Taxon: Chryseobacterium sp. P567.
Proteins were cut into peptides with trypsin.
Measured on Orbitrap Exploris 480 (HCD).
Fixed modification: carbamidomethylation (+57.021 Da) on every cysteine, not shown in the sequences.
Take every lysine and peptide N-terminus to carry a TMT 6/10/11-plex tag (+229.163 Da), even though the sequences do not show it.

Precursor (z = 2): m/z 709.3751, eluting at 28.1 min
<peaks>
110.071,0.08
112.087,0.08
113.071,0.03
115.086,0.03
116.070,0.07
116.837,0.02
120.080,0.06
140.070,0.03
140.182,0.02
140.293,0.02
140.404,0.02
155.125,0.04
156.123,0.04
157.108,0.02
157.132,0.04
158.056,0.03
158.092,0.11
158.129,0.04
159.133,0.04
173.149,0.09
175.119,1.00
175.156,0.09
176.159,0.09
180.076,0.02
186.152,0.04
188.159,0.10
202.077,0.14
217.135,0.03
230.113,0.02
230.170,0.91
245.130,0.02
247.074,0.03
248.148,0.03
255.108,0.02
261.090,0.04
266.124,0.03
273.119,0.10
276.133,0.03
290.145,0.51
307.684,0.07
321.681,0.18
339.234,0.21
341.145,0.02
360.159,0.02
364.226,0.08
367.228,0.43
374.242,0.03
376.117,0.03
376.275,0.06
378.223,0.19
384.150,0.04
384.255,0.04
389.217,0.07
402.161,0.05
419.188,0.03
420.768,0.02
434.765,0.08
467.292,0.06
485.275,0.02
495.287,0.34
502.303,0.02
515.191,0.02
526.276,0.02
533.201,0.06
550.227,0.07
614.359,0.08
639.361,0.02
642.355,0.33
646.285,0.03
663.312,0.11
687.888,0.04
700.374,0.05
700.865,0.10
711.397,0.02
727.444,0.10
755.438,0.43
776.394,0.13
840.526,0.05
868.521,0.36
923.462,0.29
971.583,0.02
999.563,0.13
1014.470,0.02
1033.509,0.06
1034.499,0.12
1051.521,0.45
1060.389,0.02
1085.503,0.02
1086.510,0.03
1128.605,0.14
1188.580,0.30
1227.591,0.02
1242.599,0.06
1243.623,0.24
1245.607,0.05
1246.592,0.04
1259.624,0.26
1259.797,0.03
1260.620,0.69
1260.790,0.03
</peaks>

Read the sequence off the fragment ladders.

The neutral mass calculated from the precursor m/z 709.3751 and charge 2+ is 1416.736 Da.

Beginning at water plus a proton (19.018), read the y ions from the C-terminus:
y1 175.119: +156.101 = R
y2 290.145: +115.026 = D
y3 419.188: +129.043 = E
y4 550.227: +131.039 = M
y5 663.312: +113.085 = L/I
y6 776.394: +113.082 = L/I
y7 923.462: +147.068 = F
y8 1051.521: +128.059 = Q
Spacing between the final y ion and MH+: 366.22 = H with the terminal +229.16

The b ions, taken from the N-terminus, build up from a proton (1.007):
b1 367.228: +366.221 = H with the terminal +229.16
b2 495.287: +128.059 = Q
b3 642.355: +147.068 = F
b4 755.438: +113.083 = L/I
b5 868.521: +113.083 = L/I
b6 999.563: +131.042 = M
b7 1128.605: +129.042 = E
b8 1243.623: +115.018 = D
Gap between the last b ion and the whole peptide (MH+, less water): 156.11 = R

The matching peptide is HQFLLMEDR; 1416.739 Da is its calculated mass. The steps do not tell L from I, so the letters chosen there are not shown by the ladders.

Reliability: 0.99
What each peak is:
y1: 175.119
intact tag: 230.170
y2: 290.145
y8: 1051.521
b4: 755.438
b1: 367.228
b5: 868.521
b2: 495.287
b3: 642.355
y7: 923.462
b8: 1243.623
a1: 339.234
b4^2: 378.223
b7: 1128.605
y6: 776.394
b6: 999.563
y8-17: 1034.499
y1-17: 158.092
y5: 663.312
a4: 727.444
y2-17: 273.119
parent-17^2: 700.865
imm. R-17: 112.087
b5^2: 434.765
a3: 614.359
imm. H: 110.071
y4: 550.227
int QFL: 389.217
y4-17: 533.201
a2: 467.292
y8-18: 1033.509
imm. F: 120.080
parent-18^2: 700.374
a5: 840.526
y3-17: 402.161
int ME: 261.090
y3: 419.188
int QF: 276.133
int LM-28: 217.135
y5-17: 646.285
int FLL: 374.242
int MED: 376.117
y1-18: 157.108
int LM: 245.130
int QFLL: 502.303